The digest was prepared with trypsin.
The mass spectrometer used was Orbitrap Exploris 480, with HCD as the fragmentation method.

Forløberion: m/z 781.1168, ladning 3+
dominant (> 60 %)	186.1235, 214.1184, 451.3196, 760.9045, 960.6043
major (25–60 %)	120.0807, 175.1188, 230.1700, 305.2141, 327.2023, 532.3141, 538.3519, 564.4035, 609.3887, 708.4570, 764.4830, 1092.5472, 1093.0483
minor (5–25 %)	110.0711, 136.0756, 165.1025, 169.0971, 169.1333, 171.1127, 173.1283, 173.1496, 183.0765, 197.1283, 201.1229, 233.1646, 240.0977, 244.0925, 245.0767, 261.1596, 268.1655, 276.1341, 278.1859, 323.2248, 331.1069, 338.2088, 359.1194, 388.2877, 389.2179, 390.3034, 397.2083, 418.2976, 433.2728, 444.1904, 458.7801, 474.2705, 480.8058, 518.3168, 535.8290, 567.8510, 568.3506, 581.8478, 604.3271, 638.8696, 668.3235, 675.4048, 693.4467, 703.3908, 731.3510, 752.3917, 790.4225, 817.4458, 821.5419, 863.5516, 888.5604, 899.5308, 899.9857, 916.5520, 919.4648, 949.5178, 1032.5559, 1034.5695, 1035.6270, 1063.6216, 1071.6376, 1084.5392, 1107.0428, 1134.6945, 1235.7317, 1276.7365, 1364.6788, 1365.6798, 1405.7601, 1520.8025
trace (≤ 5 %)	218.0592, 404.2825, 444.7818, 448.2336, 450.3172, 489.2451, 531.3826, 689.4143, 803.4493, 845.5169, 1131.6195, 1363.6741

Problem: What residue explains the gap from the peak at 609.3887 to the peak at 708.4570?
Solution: The gap equals 99.0683 and corresponds to valine (V), which has a residue mass of 99.0684.

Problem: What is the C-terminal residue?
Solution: Lysine, K.

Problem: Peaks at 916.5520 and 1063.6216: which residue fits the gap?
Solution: Taking the difference yields 147.0696, in agreement with phenylalanine (F), residue mass 147.0684.

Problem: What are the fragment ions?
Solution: 451.3196 [y1] | 538.3519 [y2] | 609.3887 [y3] | 708.4570 [y4] | 821.5419 [y5] | 675.4048 [b3] | 338.2088 [b3²⁺] | 845.5169 [b5] | 916.5520 [b6] | 458.7801 [b6²⁺] | 1063.6216 [b7] | 532.3141 [b7²⁺] | 581.8478 [b8²⁺] | 1276.7365 [b9] | 638.8696 [b9²⁺] | 703.3908 [b10²⁺] | 1520.8025 [b11] | 760.9045 [b11²⁺] | 817.4458 [b12²⁺] | 899.5308 [b6-NH3] | 752.3917 [b11-NH3²⁺] | 888.5604 [a6] | 1035.6270 [a7] | 359.1194 [internal NED] | 389.2179 [internal GLAF] | 120.0807 [immonium F] | 305.2141 [tag ion]

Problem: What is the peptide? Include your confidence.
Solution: [+304.2071]-RVDGLAFVNEDIVASK[+304.2071] (firm)

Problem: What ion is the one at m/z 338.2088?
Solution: You are looking at b3²⁺ at m/z 338.2088, which corresponds to the first 3 residues (RVD), charge 2+.

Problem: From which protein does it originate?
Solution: Leucine-rich repeat and WD repeat-containing protein 1 (LRWD1, Q9UFC0), residues 499 to 514.